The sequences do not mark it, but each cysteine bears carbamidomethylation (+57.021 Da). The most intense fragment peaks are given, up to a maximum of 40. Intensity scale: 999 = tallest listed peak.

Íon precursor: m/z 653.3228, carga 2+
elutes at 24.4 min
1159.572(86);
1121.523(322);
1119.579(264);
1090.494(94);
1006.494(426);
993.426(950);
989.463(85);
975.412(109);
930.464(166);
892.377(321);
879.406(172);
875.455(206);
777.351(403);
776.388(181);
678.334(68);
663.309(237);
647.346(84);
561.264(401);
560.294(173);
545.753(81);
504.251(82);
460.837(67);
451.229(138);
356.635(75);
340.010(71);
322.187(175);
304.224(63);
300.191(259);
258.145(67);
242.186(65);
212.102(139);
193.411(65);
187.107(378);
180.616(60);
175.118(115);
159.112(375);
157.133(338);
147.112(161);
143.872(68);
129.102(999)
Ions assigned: 175.118: y1, 322.187: y2, 451.229: y3, 663.309: y5, 777.351: y6, 892.377: y7, 993.426: y8, 1121.523: y9, 561.264: y9++, 975.412: y8-H2O, 157.133: a2, 212.102: internal NP, 242.186: internal IK
Candidate peptides:
#1 AIKTDNPDEFR	0.99
Modified residues: none | Monoisotopic mass: 1304.6361 Da | Error: -3.9 ppm | Explained intensity: 43% | Bonds covered: 8 of 10 | Source protein: Transcription termination factor-like protein (Fjoh_2202, A5FHT9) | Protein positions: 178-188 | Species: Flavobacterium johnsoniae | Residues whose order the peaks leave open: A1-I2, P7-D8

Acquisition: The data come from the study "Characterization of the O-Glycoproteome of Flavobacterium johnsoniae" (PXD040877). Source species: Flavobacterium johnsoniae UW101. The sample: strain: UW101; extract: SDS-PAGE gel bands, trypsin digest. The sample was digested using trypsin. Data acquired on Orbitrap Fusion Lumos.